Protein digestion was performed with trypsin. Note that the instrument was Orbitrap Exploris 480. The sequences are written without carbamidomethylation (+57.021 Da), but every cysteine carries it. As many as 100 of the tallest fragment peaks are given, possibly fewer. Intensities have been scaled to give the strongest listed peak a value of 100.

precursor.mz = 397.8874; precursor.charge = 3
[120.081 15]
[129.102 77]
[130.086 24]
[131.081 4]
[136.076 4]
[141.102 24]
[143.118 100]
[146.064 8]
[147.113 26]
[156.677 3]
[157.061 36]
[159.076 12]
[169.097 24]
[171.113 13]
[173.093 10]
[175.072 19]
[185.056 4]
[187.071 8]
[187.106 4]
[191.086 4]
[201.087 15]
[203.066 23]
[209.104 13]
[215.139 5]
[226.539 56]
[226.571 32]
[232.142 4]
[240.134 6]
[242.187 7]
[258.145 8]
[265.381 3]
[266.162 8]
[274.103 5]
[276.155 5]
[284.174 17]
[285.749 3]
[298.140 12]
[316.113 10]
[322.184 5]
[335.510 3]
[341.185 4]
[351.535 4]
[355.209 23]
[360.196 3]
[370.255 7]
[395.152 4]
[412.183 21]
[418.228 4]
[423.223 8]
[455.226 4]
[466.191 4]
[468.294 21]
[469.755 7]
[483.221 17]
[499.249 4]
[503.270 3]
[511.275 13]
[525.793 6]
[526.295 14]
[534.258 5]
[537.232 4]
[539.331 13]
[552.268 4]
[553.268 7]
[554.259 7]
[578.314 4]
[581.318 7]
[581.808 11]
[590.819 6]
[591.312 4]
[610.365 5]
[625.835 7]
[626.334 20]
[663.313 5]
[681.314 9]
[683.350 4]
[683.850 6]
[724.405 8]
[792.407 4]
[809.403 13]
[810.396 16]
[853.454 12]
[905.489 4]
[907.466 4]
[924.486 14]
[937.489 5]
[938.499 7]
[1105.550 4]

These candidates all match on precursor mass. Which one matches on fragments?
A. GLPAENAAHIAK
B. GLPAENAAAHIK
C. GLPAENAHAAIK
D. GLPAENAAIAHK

Answer: D
Matched b and y ions: 9 for A, 9 for B, 8 for C and 11 for D.

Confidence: 99%
Matched peaks:
  147.113 y1
  284.174 y2
  355.209 y3
  468.294 y4
  539.331 y5
  610.365 y6
  724.405 y7
  853.454 y8
  924.486 y9
  511.275 y10²⁺
  341.185 y10³⁺
  171.113 b2
  129.102 y1-H2O
  130.086 y1-NH3
  266.162 y2-H2O
  418.228 y8-H2O²⁺
  907.466 y9-NH3
  143.118 a2
  298.140 internal PAE
  322.184 internal IAH
  412.183 internal PAEN
  483.221 internal PAENA
  554.259 internal PAENAA